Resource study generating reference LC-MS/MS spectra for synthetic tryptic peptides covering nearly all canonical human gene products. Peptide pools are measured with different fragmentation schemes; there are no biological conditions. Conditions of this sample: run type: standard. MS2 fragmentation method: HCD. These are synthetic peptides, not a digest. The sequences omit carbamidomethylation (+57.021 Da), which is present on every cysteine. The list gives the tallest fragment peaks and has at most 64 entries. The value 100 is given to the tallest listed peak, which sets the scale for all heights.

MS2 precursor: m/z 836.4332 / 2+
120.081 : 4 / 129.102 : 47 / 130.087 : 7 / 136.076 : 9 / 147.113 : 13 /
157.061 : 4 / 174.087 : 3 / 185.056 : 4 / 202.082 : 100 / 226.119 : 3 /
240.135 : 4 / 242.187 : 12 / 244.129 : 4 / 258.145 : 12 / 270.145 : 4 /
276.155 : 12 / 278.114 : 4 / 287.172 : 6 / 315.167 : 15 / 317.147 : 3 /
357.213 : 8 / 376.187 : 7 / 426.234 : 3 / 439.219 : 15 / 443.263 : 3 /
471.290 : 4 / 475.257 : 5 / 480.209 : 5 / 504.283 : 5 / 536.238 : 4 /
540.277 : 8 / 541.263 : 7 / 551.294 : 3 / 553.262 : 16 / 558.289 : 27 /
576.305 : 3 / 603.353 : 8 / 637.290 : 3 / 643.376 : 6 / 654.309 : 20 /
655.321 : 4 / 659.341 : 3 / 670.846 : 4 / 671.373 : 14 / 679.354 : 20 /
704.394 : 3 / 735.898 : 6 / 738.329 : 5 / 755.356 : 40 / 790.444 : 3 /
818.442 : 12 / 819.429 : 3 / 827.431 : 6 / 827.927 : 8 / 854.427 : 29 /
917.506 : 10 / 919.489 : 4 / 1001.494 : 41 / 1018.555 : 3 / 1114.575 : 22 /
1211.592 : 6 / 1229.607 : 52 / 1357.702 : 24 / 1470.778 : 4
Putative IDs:
1) SNIKDLFVTTNYEK (0.99)
Mods: none
Chemical formula: C75H118N18O25
Theoretical neutral mass: 1670.8516 Da
Matched intensity: 93%
Cleavages seen: 12 of 13
Measured neutral mass: 1670.852 Da
Residues whose order the peaks leave open: S1-N2
Marked peaks: imm(F) (120.081), y1-H2O+ (129.102), y1-NH3+ (130.087), imm(Y) (136.076), y1+ (147.113), a2+ (174.087), b2-NH3+ (185.056), b2+ (202.082), internal IK (242.187), internal KD (244.129), y2-H2O+ (258.145), y2+ (276.155), internal NY (278.114), a3+ (287.172), b3+ (315.167), internal TTN (317.147), internal IKD (357.213), internal DLF (376.187), b4-NH3+ (426.234), y3+ (439.219), b4+ (443.263), internal DLFV (475.257), internal TTNY (480.209), internal KDLF (504.283), y4-NH3+ (536.238), b5-H2O+ (540.277), b5-NH3+ (541.263), y4+ (553.262), b5+ (558.289), a6+ (643.376), y5+ (654.309), y11-NH3++ (670.846), b6+ (671.373), y11++ (679.354), y12++ (735.898), y6-NH3+ (738.329), y6+ (755.356), a7+ (790.444), b7+ (818.442), p-H2O++ (827.431), p-NH3++ (827.927), y7+ (854.427), b8+ (917.506), y8+ (1001.494), b9+ (1018.555), y9+ (1114.575), y10-H2O+ (1211.592), y10+ (1229.607), y11+ (1357.702), y12+ (1470.778)